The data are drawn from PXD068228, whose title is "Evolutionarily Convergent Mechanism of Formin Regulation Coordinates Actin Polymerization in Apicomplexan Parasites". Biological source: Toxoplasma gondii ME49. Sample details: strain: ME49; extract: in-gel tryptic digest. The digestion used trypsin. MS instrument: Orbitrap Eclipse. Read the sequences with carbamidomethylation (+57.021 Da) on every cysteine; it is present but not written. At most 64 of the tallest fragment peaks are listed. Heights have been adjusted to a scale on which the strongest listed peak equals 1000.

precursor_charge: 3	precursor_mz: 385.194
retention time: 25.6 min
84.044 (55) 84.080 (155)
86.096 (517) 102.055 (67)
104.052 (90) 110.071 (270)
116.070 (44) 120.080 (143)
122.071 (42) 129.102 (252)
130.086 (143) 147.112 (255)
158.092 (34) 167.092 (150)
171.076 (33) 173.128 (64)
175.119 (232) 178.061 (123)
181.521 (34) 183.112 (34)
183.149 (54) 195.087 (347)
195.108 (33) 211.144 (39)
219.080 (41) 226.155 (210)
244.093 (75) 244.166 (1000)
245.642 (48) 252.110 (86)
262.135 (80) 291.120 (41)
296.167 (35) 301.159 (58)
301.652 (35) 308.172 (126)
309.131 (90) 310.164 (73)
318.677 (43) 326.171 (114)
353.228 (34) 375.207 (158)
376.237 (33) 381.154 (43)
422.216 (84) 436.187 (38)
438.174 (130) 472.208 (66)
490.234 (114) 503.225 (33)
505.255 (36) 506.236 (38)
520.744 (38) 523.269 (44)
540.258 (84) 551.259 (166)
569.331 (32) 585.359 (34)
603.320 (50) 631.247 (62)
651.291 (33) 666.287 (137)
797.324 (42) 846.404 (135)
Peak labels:
  147.11 y1
  244.17 y2
  375.21 y3
  490.23 y4
  603.32 y5
  846.40 y7
  520.74 y9++
  308.17 b3
  422.22 b4
  551.26 b5
  129.10 y1-H2O
  130.09 y1-NH3
  226.16 y2-H2O
  167.09 internal-GH-CO
  195.09 internal-GH
  244.09 internal-NE
  252.11 internal-HN
  309.13 internal-GHN
  381.15 internal-HNE
  438.17 internal-GHNE
  84.04 immonium E-H2O
  84.08 immonium K-NH3
  86.10 immonium L/I
  102.06 immonium E
  104.05 immonium M
  110.07 immonium H
Peptide candidates: {"LGHNELDMPK": "99%"}
Mods: none; Elemental formula: C49H80N14O16S; Monoisotopic mass: 1152.5597 Da; Source protein: 2-oxoglutarate dehydrogenase, mitochondrial (TGME49_244200, S8F732); Species: Toxoplasma gondii; Neutral mass: 1152.560 Da